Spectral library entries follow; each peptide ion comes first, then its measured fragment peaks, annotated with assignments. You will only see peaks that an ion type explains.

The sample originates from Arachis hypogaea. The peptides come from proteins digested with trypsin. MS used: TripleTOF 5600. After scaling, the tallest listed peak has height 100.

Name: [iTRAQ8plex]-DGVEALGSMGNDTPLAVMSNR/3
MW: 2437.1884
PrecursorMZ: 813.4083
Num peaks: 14
282.18 36 internal PLA
477.26 54 b2
507.23 67 y4
576.34 32 b3
606.31 34 y5
677.34 56 y6
748.41 40 a5
776.41 97 b5
887.47 100 y8
889.50 71 b6
946.52 43 b7
988.51 63 y9
1015.55 35 b8-H2O
1146.59 31 b9-H2O
Match confidence: very high, 99%

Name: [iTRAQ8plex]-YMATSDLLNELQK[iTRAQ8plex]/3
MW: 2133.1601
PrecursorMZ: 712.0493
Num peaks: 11
305.21 23 whole tag
451.32 100 y1
468.28 58 b1
562.36 23 y2-NH3
579.37 53 y2
599.32 36 b2
670.36 27 b3
673.39 21 y9-H2O^2
935.53 21 y5
973.48 56 b6
1086.52 21 b7
Match confidence: very high, 99%

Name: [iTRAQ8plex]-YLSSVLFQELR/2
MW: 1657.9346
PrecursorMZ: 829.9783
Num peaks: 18
136.08 7 imm. Y
175.12 37 y1
271.18 7 y2-NH3
288.21 23 y2
305.21 15 whole tag
468.27 39 b1
581.35 20 b2
692.37 10 y5
755.41 9 b4
805.46 11 y6
854.49 15 b5
904.53 13 y7
967.56 12 b6
991.54 8 y8
1078.59 8 y9
1191.68 17 y10
1354.71 50 b9-NH3
1658.95 100 parent
Match confidence: very high, 99%

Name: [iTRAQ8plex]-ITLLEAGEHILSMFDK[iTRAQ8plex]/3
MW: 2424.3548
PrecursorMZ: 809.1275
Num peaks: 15
305.21 21 whole tag
418.30 31 b1
451.31 92 y1
519.34 26 b2
566.34 17 y2
632.43 24 b3
874.56 27 b5
945.59 17 b6
1002.63 18 b7
1044.56 50 y6
1268.73 59 b9
1381.78 28 b10
1494.88 18 b11
1563.92 16 b12-H2O
2425.36 100 parent
Match confidence: very high, 99%

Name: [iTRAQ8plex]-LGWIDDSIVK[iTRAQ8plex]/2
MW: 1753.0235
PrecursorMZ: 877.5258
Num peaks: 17
390.30 2 a1
418.30 9 b1
451.32 15 y1
475.32 3 b2
633.40 4 a3
661.40 7 b3
733.48 2 y4-NH3
750.49 3 y4
865.52 3 y5
889.49 3 b5
980.55 3 y6
1004.55 4 b6
1091.58 2 b7
1186.64 2 b8-H2O
1204.65 2 b8
1279.71 3 y8
1754.02 100 parent
Match confidence: very high, 99%